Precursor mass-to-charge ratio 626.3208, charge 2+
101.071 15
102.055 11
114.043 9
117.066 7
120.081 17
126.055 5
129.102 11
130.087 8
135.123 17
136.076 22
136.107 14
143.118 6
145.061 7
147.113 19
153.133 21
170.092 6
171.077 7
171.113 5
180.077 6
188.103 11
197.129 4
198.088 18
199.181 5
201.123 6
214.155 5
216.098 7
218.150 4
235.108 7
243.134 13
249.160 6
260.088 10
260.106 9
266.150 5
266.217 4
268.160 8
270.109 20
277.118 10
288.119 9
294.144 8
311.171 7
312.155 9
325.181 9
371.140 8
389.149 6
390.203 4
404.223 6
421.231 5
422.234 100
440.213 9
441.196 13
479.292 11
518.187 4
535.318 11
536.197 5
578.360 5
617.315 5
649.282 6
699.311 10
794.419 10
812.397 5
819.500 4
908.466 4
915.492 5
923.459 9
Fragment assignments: {"y1": 153.133, "y2": 268.160, "y3": 325.181, "y4": 422.234, "y5": 535.318, "y7": 794.419, "y8": 923.459, "b2": 216.098, "y1-H2O": 135.123, "y1-NH3": 136.107, "y4-H2O": 404.223, "b2-H2O": 198.088, "b3-H2O": 311.171, "b3-NH3": 312.155, "b4-H2O": 440.213, "b4-NH3": 441.196, "b6-H2O": 699.311, "b7-H2O": 812.397, "a1": 101.071, "a2": 188.103, "precursor-H2O(2+)": 617.315, "int SI": 201.123, "int IE": 243.134, "int MQ": 260.106, "int PGD": 270.109, "int EMQ-H2O": 371.140, "int EMQ": 389.149, "immonium E": 102.055}
Best hit: QSIEMQLPGDK(+6)
Certainty: 0.99
Mass error: -0.1 ppm; Protein: Sucrase-isomaltase, intestinal (Mgam, A0A571BF69); Location: 774-784; Observed mass: 1250.627 Da

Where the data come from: Organism: Mus musculus. Sample conditions: treatment: germ-free. Proteins were subjected to digestion with trypsin. The peptide ions were fragmented by HCD.